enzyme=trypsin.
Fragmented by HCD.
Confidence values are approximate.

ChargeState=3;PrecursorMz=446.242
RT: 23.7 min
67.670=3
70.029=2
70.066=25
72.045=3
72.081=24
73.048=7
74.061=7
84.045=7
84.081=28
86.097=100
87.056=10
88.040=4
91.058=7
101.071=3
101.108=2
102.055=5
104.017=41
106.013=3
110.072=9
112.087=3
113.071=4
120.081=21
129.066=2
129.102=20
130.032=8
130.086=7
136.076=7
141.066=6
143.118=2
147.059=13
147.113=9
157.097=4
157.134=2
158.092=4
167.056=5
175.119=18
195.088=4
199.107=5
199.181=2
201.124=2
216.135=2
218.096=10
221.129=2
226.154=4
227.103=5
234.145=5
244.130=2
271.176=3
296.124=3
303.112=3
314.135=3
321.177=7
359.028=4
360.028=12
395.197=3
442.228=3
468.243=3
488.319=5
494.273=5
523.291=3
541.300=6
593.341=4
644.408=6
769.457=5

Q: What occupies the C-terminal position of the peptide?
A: K, that is, lysine.

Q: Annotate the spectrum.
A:
70.066,imm(P)
72.081,imm(V)
74.061,y1++
84.045,imm(E-H2O)
84.081,imm(K-NH3)
86.097,imm(L/I)
87.056,imm(N)
101.108,a1
102.055,imm(E)
120.081,imm(F)
129.102,y1-H2O
130.086,y1-NH3
147.113,y1
199.107,int PE-CO
216.135,y2-H2O
226.154,b2
227.103,int PE
234.145,y2
296.124,int PES-H2O
314.135,int PES
321.177,y3
442.228,b4
468.243,y4
523.291,b5-H2O
541.300,b5

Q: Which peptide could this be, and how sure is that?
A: KPESVLNTFSSK
Probability correct: 99%

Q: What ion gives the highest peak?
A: The peak at m/z 86.097 is the ion imm(L/I), which here means the immonium ion of leucine or isoleucine.

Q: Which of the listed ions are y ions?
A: y1, y2, y3 and y4.

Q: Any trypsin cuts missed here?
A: None were missed.